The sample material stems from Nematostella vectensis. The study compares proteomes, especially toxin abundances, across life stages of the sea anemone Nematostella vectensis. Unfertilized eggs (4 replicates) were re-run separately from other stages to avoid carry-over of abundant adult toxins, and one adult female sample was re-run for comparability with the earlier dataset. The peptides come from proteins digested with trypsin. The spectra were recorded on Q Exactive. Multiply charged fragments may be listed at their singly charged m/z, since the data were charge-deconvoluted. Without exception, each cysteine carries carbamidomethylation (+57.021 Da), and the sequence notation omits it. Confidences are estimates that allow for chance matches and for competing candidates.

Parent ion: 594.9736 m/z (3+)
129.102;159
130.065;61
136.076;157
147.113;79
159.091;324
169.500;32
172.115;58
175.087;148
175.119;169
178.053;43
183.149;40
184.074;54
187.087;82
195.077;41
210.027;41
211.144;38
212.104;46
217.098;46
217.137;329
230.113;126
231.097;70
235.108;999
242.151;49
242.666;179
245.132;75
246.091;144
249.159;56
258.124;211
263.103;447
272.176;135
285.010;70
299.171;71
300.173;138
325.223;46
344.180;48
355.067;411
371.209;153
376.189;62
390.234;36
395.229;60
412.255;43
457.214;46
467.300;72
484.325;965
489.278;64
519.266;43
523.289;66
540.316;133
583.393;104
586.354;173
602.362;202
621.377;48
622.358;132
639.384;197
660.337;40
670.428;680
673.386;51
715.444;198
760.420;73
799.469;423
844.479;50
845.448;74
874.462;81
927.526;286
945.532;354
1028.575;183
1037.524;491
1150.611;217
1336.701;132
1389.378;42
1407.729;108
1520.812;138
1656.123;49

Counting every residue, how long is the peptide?
15 residues long.

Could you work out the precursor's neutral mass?
Computed: 1781.899 Da. Method: (m/z − 1.00728) × 3.

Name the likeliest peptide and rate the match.
DFLAWLYNSSPVKDK
P(correct): 99%

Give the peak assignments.
129.102 y1-H2O | 136.076 Y immonium | 147.113 y1 | 159.091 W immonium | 235.108 a2 | 263.103 b2 | 325.223 internal PVK | 371.209 internal LAW | 376.189 b3 | 390.234 y3 | 412.255 internal SPVK | 519.266 y9 2+ | 586.354 y5 | 660.337 y11-NH3 2+ | 673.386 y6 | 760.420 y7 | 874.462 y8 | 1037.524 y9 | 1150.611 y10 | 1336.701 y11 | 1407.729 y12 | 1520.812 y13

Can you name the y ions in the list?
y1, y3, y5, y6, y7, y8, y9, y10, y11, y12 and y13.

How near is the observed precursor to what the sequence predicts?
+0.1 ppm, based on a calculated m/z of 594.9736.